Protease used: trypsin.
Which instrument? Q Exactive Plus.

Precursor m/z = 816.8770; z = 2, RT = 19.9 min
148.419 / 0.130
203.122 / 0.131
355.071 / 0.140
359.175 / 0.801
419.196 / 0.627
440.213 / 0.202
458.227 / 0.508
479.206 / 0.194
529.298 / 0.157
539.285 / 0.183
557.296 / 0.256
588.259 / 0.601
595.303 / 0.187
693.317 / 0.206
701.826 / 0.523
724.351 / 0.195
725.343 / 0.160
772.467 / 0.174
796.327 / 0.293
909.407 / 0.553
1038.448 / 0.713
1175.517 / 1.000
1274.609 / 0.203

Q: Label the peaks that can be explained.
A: {"479.206": "y4", "796.327": "y7", "909.407": "y8", "1038.448": "y9", "1175.517": "y10", "588.259": "y10++", "701.826": "y12++", "359.175": "b3", "595.303": "b5", "724.351": "b6", "693.317": "y12-NH3++", "203.122": "a2"}

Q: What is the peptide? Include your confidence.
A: MVQVHELSTEGC[Carbamidomethyl]SR
Posterior probability: 99%